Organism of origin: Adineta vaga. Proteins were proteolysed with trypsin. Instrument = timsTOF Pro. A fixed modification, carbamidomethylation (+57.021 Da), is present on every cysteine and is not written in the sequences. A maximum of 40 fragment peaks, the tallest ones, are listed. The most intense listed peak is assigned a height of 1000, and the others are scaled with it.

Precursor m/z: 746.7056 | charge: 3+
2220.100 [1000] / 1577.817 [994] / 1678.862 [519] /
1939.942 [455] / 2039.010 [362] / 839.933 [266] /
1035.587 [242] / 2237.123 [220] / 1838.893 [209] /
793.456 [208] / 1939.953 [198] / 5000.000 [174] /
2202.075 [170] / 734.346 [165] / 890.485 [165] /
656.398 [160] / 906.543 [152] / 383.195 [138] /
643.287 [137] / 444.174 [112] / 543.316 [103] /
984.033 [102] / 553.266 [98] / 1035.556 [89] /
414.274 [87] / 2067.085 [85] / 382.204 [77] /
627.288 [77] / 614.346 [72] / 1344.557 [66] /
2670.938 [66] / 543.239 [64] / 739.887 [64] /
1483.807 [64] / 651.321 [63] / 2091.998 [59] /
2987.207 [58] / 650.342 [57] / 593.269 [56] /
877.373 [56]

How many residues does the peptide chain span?
It has 19 residues.

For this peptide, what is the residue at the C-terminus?
K (lysine).

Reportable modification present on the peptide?
No, none to report.

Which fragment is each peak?
y4 414.274 | y5 +E 543.316 | y6 +L 656.398 | y7 +H 793.456 | y8 +I 906.543 | y9 +E 1035.587 | y13 1577.817 | y14 +T 1678.862 | y14^2 839.933 | y15 +C 1838.893 | y16 +T 1939.942 | y17 +V 2039.010 | b18 2091.998 | b4-NH3 383.195 | b6-H2O 643.287 | int PCWV 543.239

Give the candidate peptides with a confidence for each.
QAVTCTPCWVEIHLEGPLK
Estimated confidence: very strong

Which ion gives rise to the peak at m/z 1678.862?
Peak at m/z 1678.862, assigned y14: the last 14 residues (TPCWVEIHLEGPLK), charge 1+.

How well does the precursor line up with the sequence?
m/z (calc) = 746.7064; error = -1.0 ppm.

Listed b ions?
b18.

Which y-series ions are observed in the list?
y4, y5, y6, y7, y8, y9, y13, y14, y15, y16 and y17.